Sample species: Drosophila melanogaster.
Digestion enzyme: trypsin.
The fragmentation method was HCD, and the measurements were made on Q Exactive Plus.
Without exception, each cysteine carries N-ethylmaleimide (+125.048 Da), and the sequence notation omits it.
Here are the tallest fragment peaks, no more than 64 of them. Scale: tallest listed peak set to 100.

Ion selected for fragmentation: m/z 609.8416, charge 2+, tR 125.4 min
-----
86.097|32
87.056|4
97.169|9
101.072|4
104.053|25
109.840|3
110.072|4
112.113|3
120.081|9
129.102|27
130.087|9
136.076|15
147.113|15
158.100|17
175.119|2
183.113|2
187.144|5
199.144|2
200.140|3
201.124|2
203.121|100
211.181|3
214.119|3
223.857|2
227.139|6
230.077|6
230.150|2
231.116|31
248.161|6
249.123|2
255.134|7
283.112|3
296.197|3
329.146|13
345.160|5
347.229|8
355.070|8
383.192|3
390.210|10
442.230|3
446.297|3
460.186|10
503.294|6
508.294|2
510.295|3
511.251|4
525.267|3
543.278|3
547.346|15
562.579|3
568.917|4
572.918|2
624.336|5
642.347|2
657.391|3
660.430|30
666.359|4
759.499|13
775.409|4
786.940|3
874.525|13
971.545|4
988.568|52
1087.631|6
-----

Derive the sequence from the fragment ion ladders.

Precursor neutral mass is 1217.669 Da (m/z 609.8416, charge state 2+).

y ladder as read from the C-terminus, with water plus a proton (19.018) as the base:
y1 147.113: +128.095 = K
y2 248.161: +101.048 = T
y3 347.229: +99.068 = V
y4 446.297: +99.068 = V
y5 547.346: +101.049 = T
y6 660.430: +113.084 = L/I
y7 759.499: +99.069 = V
y8 874.525: +115.026 = D
y9 988.568: +114.043 = N
y10 1087.631: +99.063 = V
MH+ minus the last y ion: 131.04 = M

The b ions, taken from the N-terminus, build up from a proton (1.007):
b2 231.116: +230.109 = a gap, perhaps E + T, or M + V
b3 345.160: +114.044 = N
b4 460.186: +115.026 = D

Spectrum assigned to MVNDVITVVTK (calc. 1217.669 Da). Telling L from I takes more than these masses.

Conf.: 99%
Fragment annotation:
a2 203.121
y9 988.568
imm. L/I 86.097
b2 231.116
y6 660.430
y1-H2O 129.102
imm. M 104.053
y5 547.346
y1 147.113
int VND 329.146
y7 759.499
y8 874.525
b4 460.186
y1-NH3 130.087
y3 347.229
y2 248.161
y10 1087.631
int ND 230.077
b3 345.160
imm. N 87.056
y9-NH3 971.545
int VN 214.119
y4 446.297
int NDVI 442.230
int VV 199.144
int TV 201.124
y2-H2O 230.150
int TV-H2O 183.113